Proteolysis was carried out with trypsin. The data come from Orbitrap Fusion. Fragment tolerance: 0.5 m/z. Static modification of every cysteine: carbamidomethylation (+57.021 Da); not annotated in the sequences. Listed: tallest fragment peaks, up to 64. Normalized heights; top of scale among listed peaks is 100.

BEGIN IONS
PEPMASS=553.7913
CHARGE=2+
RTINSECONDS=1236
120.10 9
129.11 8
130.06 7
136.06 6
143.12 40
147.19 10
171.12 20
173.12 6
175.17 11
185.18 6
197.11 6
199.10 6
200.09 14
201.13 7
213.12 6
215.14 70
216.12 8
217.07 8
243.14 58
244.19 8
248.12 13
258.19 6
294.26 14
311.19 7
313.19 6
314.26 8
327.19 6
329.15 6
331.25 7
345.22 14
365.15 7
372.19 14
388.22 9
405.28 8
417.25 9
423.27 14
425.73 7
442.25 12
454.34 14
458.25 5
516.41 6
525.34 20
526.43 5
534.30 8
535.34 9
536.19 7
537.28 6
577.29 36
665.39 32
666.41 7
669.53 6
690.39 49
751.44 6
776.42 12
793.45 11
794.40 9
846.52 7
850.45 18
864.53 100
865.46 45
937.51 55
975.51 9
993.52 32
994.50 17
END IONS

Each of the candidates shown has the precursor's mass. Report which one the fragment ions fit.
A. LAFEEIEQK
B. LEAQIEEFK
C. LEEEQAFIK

Candidate B. b and y ions matched to peaks: 4 for A, 10 for B and 5 for C.

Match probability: 99%
Ions assigned: {"y1": 147.19, "y2": 294.26, "y3": 423.27, "y5": 665.39, "y6": 793.45, "y7": 864.53, "y8": 993.52, "b2": 243.14, "b3": 314.26, "b4": 442.25, "y1-H2O": 129.11, "y3-H2O": 405.28, "y4-H2O": 534.30, "y4-NH3": 535.34, "y6-NH3": 776.42, "y6-H2O²⁺": 388.22, "y7-H2O": 846.52, "y8-H2O": 975.51, "a2": 215.14, "Imm-F": 120.10, "y7+i": 865.46, "y8+i": 994.50}